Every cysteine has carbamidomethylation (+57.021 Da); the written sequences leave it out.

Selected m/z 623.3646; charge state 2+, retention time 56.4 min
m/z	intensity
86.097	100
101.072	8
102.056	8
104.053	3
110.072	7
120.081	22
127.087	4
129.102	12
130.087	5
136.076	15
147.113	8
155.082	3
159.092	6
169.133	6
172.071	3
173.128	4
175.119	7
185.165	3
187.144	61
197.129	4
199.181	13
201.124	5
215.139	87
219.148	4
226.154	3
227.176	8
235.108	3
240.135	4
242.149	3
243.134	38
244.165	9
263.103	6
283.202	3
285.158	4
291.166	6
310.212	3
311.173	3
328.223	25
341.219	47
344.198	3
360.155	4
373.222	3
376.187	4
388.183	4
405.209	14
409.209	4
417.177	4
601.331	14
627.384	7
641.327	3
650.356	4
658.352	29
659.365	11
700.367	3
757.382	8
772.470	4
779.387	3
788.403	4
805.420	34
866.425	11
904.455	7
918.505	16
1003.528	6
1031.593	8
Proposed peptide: TLLLFGPVNSGK, secure, 99%
Modified residues: none
Elemental formula: C58H96N14O16
Error: +1.4 ppm
Matched intensity: 64%
Bond coverage: 8 of 11
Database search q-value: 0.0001
Precursor neutral mass: 1244.715 Da
Assignments:
147.113 y1 +K
291.166 y3 +SG
405.209 y4 +N
601.331 y6 +PV
658.352 y7 +G
805.420 y8 +F
918.505 y9 +L
1031.593 y10 +L
215.139 b2 +TL
328.223 b3 +L
129.102 y1-H2O
130.087 y1-NH3
388.183 y4-NH3
641.327 y7-NH3
197.129 b2-H2O
310.212 b3-H2O
627.384 b6-H2O
187.144 a2
127.087 int GP-CO
155.082 int GP
199.181 int LL-CO
227.176 int LL
311.173 int PVN
86.097 imm L/I
120.081 imm F
Looks chimeric with: IEVFGPFDPPK (2+), giving b2 243.134, y2 244.165, y3 341.219, y6 700.367, y8 904.455, y9 1003.528

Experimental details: The peptides result from digestion with trypsin. Fragmented by HCD.